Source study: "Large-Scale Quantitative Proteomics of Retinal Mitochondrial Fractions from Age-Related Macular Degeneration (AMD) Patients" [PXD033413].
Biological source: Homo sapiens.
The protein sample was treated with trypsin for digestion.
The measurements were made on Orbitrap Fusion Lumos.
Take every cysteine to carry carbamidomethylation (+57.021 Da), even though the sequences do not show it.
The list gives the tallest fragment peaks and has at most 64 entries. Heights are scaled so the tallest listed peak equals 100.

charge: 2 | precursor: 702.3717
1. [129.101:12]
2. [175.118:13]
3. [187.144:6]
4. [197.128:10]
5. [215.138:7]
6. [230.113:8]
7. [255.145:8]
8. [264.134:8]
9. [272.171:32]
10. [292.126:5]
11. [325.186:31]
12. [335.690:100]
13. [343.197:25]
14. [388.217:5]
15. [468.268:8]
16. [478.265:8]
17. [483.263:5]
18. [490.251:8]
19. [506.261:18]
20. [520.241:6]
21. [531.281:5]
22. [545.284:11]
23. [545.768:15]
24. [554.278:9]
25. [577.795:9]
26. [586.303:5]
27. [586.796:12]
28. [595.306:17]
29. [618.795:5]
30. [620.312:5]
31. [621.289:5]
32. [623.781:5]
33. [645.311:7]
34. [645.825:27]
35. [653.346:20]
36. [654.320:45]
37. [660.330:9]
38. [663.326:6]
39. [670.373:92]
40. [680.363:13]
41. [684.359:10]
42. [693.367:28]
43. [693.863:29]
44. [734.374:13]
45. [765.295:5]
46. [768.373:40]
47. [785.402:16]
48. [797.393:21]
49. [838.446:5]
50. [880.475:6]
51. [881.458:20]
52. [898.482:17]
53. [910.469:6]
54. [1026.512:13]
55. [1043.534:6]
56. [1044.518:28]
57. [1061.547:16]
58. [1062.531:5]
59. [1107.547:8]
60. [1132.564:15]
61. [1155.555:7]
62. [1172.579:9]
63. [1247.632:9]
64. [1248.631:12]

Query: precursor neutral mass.
Subtract 1.00728 from the m/z and multiply the result by 2: 1402.729 Da.

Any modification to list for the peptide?
No, there is none to report.

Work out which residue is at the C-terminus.
Arginine, written R.

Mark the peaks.
175.12 [y1]; 272.17 [y2]; 670.37 [y6]; 335.69 [y6^2]; 785.40 [y7]; 898.48 [y8]; 1061.55 [y9]; 531.28 [y9^2]; 595.31 [y10^2]; 645.83 [y11^2]; 215.14 [b2]; 343.20 [b3]; 506.26 [b4]; 734.37 [b6]; 1132.56 [b10]; 255.15 [y2-NH3]; 468.27 [y4-NH3]; 653.35 [y6-NH3]; 768.37 [y7-NH3]; 880.48 [y8-H2O]; 881.46 [y8-NH3]; 1043.53 [y9-H2O]; 1044.52 [y9-NH3]; 1172.58 [y10-NH3]; 586.30 [y10-H2O^2]; 586.80 [y10-NH3^2]; 197.13 [b2-H2O]; 325.19 [b3-H2O]; 187.14 [a2]; 478.27 [a4]; 693.37 [precursor-H2O^2]; 693.86 [precursor-NH3^2]; 230.11 [internal-TQ]; 264.13 [internal-QY-CO]; 292.13 [internal-QY]; 520.24 [internal-QYID]

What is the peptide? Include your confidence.
LTQYIDGQGRPR
P(correct): 99%
Other contenders: none found

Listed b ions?
b2, b3, b4, b6 and b10.

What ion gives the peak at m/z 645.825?
m/z 645.825: y11^2, the last 11 residues (TQYIDGQGRPR), charge 2+.

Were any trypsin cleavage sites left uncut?
Zero missed sites.